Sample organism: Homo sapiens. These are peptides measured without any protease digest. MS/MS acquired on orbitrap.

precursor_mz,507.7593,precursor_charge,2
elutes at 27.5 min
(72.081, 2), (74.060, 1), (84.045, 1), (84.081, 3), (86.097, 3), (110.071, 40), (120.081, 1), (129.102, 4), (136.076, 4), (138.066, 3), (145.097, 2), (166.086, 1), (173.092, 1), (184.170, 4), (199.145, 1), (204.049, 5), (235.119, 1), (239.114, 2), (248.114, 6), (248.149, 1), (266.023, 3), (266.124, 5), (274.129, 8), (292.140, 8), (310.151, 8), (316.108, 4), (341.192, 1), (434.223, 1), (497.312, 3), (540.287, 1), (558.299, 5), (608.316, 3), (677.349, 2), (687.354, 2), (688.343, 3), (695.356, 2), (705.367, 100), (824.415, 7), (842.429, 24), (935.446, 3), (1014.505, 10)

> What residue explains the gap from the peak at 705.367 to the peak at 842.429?
Observed 137.062, residue mass 137.059, matched to histidine (H).

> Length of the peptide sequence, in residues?
Peptide length = 9 residues.

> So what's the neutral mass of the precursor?
Subtract 1.00728 from the m/z and multiply the result by 2: 1013.504 Da.

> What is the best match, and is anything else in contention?
1) ATHPSRAQF (confidence 0.98)

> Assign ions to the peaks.
74.060: imm. T | 84.045: imm. Q-NH3 | 110.071: imm. H | 120.081: imm. F | 145.097: a2 | 166.086: y1 | 173.092: b2 | 235.119: int(HP) | 239.114: int(TH) | 292.140: b3-H2O | 310.151: b3 | 341.192: int(PSR) | 540.287: int(PSRAQ) | 608.316: y5 | 687.354: y6-H2O | 688.343: y6-NH3 | 705.367: y6 | 824.415: y7-H2O | 842.429: y7

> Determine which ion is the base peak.
mz=705.367; ion=y6; description=the last 6 residues (PSRAQF), charge 1+

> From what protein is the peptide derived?
Echinoderm microtubule-associated protein-like 2 (EML2, O95834), residues 384 to 392.

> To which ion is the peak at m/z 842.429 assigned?
mz=842.429; ion=y7; description=the last 7 residues (HPSRAQF), charge 1+